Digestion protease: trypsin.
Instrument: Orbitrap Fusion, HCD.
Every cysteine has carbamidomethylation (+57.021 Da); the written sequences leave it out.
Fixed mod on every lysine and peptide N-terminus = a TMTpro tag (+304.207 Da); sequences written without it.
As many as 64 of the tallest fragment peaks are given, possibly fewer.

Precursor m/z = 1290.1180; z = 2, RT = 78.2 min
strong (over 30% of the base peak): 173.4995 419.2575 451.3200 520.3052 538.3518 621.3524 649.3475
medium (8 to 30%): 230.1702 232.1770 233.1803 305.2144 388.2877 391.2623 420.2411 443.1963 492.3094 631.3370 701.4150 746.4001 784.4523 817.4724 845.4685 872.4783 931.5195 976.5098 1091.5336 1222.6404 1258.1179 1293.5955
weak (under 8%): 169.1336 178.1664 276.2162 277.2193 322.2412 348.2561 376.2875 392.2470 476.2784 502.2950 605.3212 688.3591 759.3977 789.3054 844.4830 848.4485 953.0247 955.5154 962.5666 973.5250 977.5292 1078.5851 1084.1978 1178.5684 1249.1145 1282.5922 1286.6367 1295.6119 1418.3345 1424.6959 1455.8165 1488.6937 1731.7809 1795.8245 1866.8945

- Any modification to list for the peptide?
  Yes, the following: oxidation on M14.

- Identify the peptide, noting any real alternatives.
  NTEPVMDSDGSFFM(+15.99)YSK
Confidence: high, 99%

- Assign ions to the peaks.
  305.21 [tag ion], 391.26 [a(1)], 419.26 [b(1)], 443.20 [int. PVMD], 451.32 [y(1)], 492.31 [a(2)], 502.30 [b(2)-H2O], 520.31 [b(2)], 538.35 [y(2)], 621.35 [a(3)], 631.34 [b(3)-H2O], 649.35 [b(3)], 701.42 [y(3)], 746.40 [b(4)], 784.45 [y(4)-CH4SO], 817.47 [a(5)], 845.47 [b(5)], 848.45 [y(4)], 931.52 [y(5)-CH4SO], 976.51 [b(6)], 1078.59 [y(6)-CH4SO], 1091.53 [b(7)], 1178.57 [b(8)], 1222.64 [y(8)-CH4SO], 1258.12 [precursor-CH4SO++], 1286.64 [y(8)], 1293.60 [b(9)], 1424.70 [y(10)-CH4SO], 1488.69 [y(10)], 1731.78 [b(13)], 1866.89 [y(14)-CH4SO]